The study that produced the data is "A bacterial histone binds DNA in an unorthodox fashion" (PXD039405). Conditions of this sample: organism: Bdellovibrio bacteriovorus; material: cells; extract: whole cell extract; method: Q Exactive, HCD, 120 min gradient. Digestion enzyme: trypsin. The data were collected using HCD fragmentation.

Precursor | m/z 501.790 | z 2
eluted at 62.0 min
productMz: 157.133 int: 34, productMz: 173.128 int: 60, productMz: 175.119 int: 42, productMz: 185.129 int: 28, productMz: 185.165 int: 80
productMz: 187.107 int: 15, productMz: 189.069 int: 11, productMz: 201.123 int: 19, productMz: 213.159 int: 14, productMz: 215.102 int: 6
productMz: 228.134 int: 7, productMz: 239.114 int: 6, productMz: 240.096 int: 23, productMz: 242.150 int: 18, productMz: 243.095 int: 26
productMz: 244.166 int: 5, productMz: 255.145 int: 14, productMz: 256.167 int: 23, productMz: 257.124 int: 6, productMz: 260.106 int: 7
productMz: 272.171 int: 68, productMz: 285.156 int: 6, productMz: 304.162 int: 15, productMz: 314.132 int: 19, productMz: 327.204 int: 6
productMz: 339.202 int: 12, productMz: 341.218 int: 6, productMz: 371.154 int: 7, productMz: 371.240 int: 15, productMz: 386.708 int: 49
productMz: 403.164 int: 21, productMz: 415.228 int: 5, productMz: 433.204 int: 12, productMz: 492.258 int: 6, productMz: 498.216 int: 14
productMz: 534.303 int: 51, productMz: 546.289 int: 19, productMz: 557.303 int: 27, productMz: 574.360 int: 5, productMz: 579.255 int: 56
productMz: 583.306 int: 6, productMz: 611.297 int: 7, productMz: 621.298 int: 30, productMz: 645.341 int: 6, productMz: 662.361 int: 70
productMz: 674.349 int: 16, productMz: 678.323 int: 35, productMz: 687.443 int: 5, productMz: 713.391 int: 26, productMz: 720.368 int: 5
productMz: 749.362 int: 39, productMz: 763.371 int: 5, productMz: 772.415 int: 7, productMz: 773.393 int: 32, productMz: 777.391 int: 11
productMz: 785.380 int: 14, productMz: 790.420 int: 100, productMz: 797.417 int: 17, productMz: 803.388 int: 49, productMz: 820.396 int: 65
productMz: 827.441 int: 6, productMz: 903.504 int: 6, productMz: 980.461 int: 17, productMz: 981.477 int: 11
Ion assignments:
ion	m/z
y1	175.119
y2	272.171
y3	371.240
y4	534.303
y5	662.361
y6	790.420
y7	903.504
b2	213.159
b3	341.218
y2-NH3	255.145
y6-NH3	773.393
b6-H2O	713.391
a2	185.165
Candidates, best first:
  VIQQYVPR, 0.99
Modifications: none
Calculated mass: 1001.5658 Da
Bond coverage: 7 of 7
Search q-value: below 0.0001
Neutral mass: 1001.565 Da